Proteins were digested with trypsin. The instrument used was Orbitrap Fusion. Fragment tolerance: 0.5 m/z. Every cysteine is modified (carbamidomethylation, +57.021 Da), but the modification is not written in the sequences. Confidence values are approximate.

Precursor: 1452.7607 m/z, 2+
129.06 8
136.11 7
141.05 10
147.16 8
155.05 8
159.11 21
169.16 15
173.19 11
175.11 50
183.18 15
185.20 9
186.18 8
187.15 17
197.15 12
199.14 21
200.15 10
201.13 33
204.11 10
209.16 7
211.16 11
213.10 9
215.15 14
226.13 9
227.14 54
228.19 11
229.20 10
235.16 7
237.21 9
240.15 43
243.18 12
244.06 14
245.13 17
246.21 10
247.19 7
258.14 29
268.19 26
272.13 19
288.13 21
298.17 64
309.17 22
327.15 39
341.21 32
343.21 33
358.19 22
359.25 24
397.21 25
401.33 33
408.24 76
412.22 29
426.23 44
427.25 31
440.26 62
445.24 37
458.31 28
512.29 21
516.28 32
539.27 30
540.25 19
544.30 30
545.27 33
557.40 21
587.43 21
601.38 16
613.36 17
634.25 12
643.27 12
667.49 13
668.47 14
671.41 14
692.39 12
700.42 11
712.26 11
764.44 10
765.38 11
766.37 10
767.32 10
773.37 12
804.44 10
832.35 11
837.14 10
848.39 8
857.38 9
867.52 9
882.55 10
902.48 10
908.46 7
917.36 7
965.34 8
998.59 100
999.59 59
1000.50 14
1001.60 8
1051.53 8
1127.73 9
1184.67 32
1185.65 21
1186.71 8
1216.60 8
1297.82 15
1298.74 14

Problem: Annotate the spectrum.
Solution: 998.59: y8; 440.26: b5-H2O; 999.59: y8 isotope; 175.11: y1; 240.15: b3-H2O; 401.33: y3; 343.21: a4; 201.13: b2; 1184.67: y10; 539.27: b6-H2O; 258.14: b3; 458.31: b5; 587.43: y5; 557.40: b6; 1185.65: y10 isotope; 288.13: y2; 159.11: imm W; 1297.82: y11; 183.18: b2-H2O; 1298.74: y11 isotope; 773.37: y6; 173.19: a2; 765.38: b8-H2O; 1127.73: y9; 136.11: imm Y

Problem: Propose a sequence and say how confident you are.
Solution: VTGLSVPEAFVGYTGELGEPQWSVLLR (0.99)